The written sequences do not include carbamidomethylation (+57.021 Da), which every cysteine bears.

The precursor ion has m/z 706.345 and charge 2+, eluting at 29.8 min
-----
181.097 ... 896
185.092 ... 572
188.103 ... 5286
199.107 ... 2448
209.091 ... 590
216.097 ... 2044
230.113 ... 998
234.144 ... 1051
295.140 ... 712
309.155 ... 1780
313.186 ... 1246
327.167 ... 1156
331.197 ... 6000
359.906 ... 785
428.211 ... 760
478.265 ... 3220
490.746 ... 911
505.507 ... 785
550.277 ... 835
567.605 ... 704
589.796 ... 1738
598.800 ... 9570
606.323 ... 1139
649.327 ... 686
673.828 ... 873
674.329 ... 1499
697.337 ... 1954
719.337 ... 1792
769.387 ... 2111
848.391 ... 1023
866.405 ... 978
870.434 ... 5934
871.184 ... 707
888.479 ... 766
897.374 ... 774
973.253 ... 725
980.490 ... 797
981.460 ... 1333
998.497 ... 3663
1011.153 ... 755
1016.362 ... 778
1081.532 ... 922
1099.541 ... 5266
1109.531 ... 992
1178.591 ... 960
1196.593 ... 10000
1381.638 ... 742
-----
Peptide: NTPTQTYQFPSK
Confidence: firm
Modifications: none | Theoretical neutral mass: 1410.6779 Da | Intensity explained: 85% | Backbone bonds with an ion: 10 of 11 | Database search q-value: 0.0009 | Protein match: NADH-ubiquinone oxidoreductase-like protein (CTHT_0011100, G0S0S8) | Protein positions: 3-14 | Organism: Chaetomium thermophilum | Stretches of unproven order: S11-K12
Matched peaks: 1196.593: y10; 598.800: y10^2+; 331.197: y3; 870.434: y7; 188.103: a2; 1099.541: y9; 998.497: y8; 478.265: y4; 199.107: internal-TP; 769.387: y6; 216.097: b2; 697.337: parent-18^2+; 719.337: internal-PTQTYQ; 309.155: internal-PTQ-18; 589.796: y10-18^2+; 981.460: y8-17; 313.186: y3-18; 327.167: internal-PTQ; 606.323: y5; 234.144: y2; 230.113: internal-TQ; 1178.591: y10-18; 1081.532: y9-18; 490.746: y8-18^2+; 181.097: internal-TP-18; 550.277: y9^2+; 980.490: y8-18; 428.211: internal-TPTQ; 295.140: b3-18; 649.327: y11^2+; 185.092: internal-PS

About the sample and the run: Species sampled: Thermochaetoides thermophila. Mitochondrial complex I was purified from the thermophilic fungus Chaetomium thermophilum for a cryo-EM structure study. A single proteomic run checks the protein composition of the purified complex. The digestion used trypsin. The fragmentation method was HCD, and the measurements were made on Orbitrap Fusion Lumos.